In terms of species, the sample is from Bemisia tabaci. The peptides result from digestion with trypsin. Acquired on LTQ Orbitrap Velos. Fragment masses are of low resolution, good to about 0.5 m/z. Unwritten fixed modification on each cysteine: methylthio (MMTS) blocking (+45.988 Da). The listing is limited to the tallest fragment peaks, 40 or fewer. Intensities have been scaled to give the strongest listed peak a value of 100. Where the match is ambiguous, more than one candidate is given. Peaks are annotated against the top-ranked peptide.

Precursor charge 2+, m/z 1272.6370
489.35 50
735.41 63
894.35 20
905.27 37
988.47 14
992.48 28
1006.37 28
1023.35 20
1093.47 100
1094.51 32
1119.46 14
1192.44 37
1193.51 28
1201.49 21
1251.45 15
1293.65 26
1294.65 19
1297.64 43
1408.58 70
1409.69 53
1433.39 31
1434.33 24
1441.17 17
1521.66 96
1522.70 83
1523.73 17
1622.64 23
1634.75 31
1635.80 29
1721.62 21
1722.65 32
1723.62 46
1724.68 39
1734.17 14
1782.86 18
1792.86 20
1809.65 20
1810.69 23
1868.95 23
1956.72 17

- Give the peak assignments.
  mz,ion
489.35,y4
735.41,y6 +FV
905.27,y8 +GI
992.48,y9 +S
1093.47,y10 +T
1192.44,y11 +V
1293.65,y12 +T
1408.58,y13 +D
1521.66,y14 +L
1634.75,y15 +I
1868.95,y17 +SF
1023.35,b9
1251.45,b11 +LD
1809.65,b17
1956.72,b18 +F
1006.37,b9-NH3
1119.46,b10-NH3
1433.39,b13-H2O
1622.64,b15-NH3
1792.86,b17-NH3
1094.51,y10 M+1
1193.51,y11 M+1
1294.65,y12 M+1
1409.69,y13 M+1
1434.33,b13-H2O M+1
1522.70,y14 M+1
1635.80,y15 M+1
1810.69,b17 M+1

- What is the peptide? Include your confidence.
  {"MLNSDDSFILDTVTSGIFVWVGK": "very strong"}